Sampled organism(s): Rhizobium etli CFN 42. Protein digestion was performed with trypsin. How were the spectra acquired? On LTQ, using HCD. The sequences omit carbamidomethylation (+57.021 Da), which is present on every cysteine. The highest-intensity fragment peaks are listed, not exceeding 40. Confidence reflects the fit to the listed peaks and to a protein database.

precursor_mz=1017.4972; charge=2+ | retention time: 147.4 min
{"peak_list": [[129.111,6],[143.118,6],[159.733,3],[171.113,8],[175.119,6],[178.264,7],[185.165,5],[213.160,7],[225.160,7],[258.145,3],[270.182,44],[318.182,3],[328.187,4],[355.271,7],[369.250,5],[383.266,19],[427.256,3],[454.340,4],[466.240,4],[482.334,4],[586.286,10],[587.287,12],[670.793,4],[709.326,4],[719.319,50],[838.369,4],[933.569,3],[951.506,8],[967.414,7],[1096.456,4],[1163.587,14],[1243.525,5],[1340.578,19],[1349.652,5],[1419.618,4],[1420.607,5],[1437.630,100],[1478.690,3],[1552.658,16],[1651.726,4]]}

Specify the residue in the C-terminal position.
R, arginine.

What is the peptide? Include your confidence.
GIVLVDPPFEEENEYQR (0.99)

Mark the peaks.
1437.63 is y11, 719.32 is y11^2+, 270.18 is b3, 1340.58 is y10, 383.27 is b4, 1552.66 is y12, 171.11 is b2, 213.16 is internal IV, 355.27 is a4, 967.41 is y7, 175.12 is y1, 143.12 is a2, 1420.61 is y11-NH3, 1243.53 is y9, 185.17 is internal IV-CO, 670.79 is y10^2+, 328.19 is internal LVD, 482.33 is b5, 1419.62 is y11-H2O, 838.37 is y6, 466.24 is y3, 1096.46 is y8, 709.33 is y5, 1651.73 is y13, 454.34 is a5, 427.26 is internal VLVD